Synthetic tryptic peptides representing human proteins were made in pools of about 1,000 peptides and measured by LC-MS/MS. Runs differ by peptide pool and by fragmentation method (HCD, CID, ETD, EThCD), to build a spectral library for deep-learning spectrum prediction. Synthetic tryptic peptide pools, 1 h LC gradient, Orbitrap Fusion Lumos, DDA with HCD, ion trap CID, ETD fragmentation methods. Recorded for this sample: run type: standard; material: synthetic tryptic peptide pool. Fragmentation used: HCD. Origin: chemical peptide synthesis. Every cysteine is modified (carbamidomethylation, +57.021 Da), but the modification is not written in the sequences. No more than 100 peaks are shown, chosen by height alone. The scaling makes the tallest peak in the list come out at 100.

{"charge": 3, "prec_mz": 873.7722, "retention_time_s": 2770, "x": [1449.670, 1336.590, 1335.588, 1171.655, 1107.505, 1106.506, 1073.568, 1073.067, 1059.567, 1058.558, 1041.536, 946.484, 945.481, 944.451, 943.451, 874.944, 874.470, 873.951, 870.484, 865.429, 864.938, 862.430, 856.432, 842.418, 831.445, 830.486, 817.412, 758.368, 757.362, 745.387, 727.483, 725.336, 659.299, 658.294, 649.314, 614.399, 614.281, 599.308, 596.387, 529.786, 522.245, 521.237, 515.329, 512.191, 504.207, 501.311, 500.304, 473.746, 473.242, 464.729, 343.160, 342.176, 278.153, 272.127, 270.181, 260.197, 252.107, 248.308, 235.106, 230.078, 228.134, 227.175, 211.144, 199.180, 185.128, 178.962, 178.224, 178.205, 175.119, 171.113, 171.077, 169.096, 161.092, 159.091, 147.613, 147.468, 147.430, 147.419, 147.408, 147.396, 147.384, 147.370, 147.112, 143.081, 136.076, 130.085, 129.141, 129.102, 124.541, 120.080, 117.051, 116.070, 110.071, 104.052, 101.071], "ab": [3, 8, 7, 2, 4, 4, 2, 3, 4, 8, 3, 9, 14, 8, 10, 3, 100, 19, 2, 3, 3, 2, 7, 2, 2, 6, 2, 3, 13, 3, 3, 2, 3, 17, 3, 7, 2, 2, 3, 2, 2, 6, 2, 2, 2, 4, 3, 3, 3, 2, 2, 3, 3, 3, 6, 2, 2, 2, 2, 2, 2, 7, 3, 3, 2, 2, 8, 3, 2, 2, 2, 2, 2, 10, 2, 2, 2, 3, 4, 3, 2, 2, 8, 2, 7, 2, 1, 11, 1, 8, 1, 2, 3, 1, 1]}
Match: STTWKLNNLLLNDYWVHNEMK
Reliability: almost certain
Lower-ranked matches: n/a
Mods: none
Elemental formula: C119H179N31O34S
Theoretical neutral mass: 2618.2951 Da
Mass error: -0.1 ppm
Backbone bonds with an ion: 12 of 20
Order not shown by the fragments: S1-N7, N12-D13, N18-E19
Interpreted peaks: 147.112 is y1+; 278.153 is y2+; 521.237 is y4+; 658.294 is y5+; 757.362 is y6+; 943.451 is y7+; 1106.506 is y8+; 1335.588 is y10+; 831.445 is b7+; 945.481 is b8+; 473.242 is b8++; 1058.558 is b9+; 529.786 is b9++; 1171.655 is b10+; 129.102 is y1-H2O+; 130.085 is y1-NH3+; 504.207 is y4-NH3+; 171.077 is b2-H2O+; 272.127 is b3-H2O+; 464.729 is b8-NH3++; 1041.536 is b9-NH3+; 161.092 is a2+; 199.180 is int LL-CO; 227.175 is int LL; 228.134 is int LN; 230.078 is int ND; 252.107 is int HN; 342.176 is int LNN; 343.160 is int LND; 512.191 is int HNEM; 104.052 is Imm-M; 110.071 is Imm-H; 136.076 is Imm-Y; 159.091 is Imm-W; 473.746 is b8++ 13C; 522.245 is y4+ 13C; 659.299 is y5+ 13C; 758.368 is y6+ 13C; 944.451 is y7+ 13C; 946.484 is b8+ 13C; 1059.567 is b9+ 13C; 1107.505 is y8+ 13C; 1336.590 is y10+ 13C